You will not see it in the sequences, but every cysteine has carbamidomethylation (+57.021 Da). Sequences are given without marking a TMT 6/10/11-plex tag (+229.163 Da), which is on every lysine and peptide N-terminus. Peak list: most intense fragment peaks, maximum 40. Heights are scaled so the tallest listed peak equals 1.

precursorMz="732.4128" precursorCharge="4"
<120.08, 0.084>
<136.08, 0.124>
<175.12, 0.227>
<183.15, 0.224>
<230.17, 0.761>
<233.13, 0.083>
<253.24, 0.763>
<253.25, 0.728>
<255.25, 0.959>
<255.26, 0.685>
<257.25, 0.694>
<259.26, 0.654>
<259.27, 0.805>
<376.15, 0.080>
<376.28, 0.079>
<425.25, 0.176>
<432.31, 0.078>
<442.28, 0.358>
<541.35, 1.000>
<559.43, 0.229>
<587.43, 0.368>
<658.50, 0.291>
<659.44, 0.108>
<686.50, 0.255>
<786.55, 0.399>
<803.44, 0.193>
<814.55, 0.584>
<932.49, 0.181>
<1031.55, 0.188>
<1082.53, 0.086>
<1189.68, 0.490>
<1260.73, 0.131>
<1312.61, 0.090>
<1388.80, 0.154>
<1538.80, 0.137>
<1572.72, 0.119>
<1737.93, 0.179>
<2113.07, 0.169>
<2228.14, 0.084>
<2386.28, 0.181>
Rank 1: KVQPYDAYDKVEFDVPIGR - confident
Elemental formula: C127[13C]12H215N28[15N]3O37; Theoretical neutral mass: 2925.6209 Da; Mass error: +0.4 ppm; Intensity explained: 53%; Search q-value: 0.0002; Source protein: Complex I-49kD (MGAL_10B067506, A0A8B6F6I0); Taxon: Mytilus galloprovincialis; Residues the ladder does not order: P4-D6, Y8-D9, F13-D14, P16-G18
Matched peaks: y1 = 175.12, y4 = 442.28, y5 = 541.35, y7 = 803.44, y8 = 932.49, y9 = 1031.55, y10 = 1388.80, y13 = 1737.93, y16 = 2113.07, b1 = 587.43, b2 = 686.50, b3 = 814.55, b6 = 1189.68, b7 = 1260.73, b9 = 1538.80, b14 = 2386.28, y4-17 = 425.25, a1 = 559.43, a2 = 658.50, a3 = 786.55, int(PYD) = 376.15, F immonium = 120.08, Y immonium = 136.08, cleaved tag = 230.17

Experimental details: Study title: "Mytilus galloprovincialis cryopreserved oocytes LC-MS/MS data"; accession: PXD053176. Organism(s): Mytilus galloprovincialis. Experimental condition: material: oocytes; multiplexed conditions: seawater control, DMSO 1.5 M, ethylene glycol 1.5 M, each cryoprotectant with flash freezing or monitored slow freezing; fraction: 5. Protease for the digest: trypsin. Acquisition was done on LTQ Orbitrap Elite.